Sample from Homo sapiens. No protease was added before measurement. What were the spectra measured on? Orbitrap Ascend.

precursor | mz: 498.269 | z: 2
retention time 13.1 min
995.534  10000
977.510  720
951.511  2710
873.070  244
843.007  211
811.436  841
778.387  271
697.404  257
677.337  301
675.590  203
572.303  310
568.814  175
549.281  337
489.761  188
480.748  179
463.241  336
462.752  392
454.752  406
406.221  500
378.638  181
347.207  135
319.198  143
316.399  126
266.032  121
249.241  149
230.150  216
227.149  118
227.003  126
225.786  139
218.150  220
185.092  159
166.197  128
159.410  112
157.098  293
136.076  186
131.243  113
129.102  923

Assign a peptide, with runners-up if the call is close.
{"SPNHLQTKA": "99%"}

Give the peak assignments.
  157.098 a2
  185.092 b2
  218.150 y2
  319.198 y3
  406.221 y7^2
  454.752 y8^2
  549.281 b5
  677.337 b6
  697.404 y6
  778.387 b7
  811.436 y7
  995.534 precursor

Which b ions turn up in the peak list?
b2, b5, b6 and b7.

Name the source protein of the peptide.
Rap guanine nucleotide exchange factor-like 1 (RAPGEFL1, Q9UHV5), residues 628 to 636.

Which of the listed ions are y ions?
y2, y3, y6, y7 and y8.